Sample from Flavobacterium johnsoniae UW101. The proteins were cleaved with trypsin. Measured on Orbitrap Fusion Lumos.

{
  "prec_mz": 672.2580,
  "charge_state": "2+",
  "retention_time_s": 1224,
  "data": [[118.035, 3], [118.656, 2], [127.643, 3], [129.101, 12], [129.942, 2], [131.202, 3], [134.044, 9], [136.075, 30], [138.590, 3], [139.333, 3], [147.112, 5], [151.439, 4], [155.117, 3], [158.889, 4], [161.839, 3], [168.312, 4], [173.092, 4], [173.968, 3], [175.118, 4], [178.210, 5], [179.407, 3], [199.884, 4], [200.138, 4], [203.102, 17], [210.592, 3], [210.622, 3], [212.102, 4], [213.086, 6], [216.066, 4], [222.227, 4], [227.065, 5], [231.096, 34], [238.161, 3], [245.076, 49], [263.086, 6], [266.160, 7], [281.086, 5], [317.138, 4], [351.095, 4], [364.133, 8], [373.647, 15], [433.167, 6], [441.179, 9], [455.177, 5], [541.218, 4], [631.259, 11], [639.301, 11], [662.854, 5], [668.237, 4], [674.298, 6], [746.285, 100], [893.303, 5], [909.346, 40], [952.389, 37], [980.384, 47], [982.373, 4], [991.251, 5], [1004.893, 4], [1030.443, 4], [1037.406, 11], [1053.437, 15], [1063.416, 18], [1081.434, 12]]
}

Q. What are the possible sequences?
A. C[Carbamidomethyl]RAENDYATED
Confidence: very strong

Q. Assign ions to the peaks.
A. y1+ = 134.044, y2+ = 263.086, y3+ = 364.133, b2+ = 317.138, b5+ = 631.259, b6+ = 746.285, b6++ = 373.647, b7+ = 909.346, b7++ = 455.177, b8+ = 980.384, b9+ = 1081.434, b9++ = 541.218, y2-H2O+ = 245.076, b9-H2O+ = 1063.416, a8+ = 952.389, a9+ = 1053.437, internal-AT = 173.092, internal-TE-CO = 203.102, internal-TE-H2O = 213.086, internal-TE = 231.096, immonium Y = 136.075

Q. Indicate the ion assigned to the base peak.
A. The peak at m/z 746.285 is assigned to b6+, which represents the first 6 residues (CRAEND), charge 1+.